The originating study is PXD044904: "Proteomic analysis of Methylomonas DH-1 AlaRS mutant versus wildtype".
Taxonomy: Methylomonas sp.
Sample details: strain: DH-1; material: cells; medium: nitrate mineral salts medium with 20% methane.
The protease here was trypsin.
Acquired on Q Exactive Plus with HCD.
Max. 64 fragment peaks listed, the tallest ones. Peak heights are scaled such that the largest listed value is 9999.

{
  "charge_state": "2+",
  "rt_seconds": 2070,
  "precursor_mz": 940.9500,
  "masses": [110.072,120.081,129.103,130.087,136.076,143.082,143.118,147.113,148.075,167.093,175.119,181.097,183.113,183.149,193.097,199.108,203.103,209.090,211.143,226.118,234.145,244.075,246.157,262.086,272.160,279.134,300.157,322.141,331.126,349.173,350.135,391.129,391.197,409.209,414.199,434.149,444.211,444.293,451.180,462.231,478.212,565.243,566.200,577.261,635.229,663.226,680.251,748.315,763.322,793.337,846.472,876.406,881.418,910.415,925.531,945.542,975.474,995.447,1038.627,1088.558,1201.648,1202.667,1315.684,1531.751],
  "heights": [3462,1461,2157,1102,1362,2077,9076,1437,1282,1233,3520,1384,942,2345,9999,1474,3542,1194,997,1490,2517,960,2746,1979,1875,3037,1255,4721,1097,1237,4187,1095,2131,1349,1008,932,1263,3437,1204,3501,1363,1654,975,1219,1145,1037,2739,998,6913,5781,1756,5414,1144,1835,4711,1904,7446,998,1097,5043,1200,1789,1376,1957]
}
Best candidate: [Carbamidomethyl]-YETDNLIVIGEDSEAR
Certainty: fair
Also possible: YE[Carbamidomethyl]TDNLIVIGEDSEAR (speculative)
Observed mass: 1879.885 Da
Peaks accounted for (best match): 193.097 -> a1, 975.474 -> y9, 763.322 -> y7, 793.337 -> b6, 876.406 -> y8, 1088.558 -> y10, 322.141 -> a2, 350.135 -> b2, 175.119 -> y1, 462.231 -> y4, 246.157 -> y2, 680.251 -> b5, 1531.751 -> y14, 1315.684 -> y12, 136.076 -> imm Y, 444.211 -> internal TDNL, 300.157 -> internal IGE, 577.261 -> y5, 451.180 -> b3, 1201.648 -> y11, 331.126 -> internal TDN, 663.226 -> b5-NH3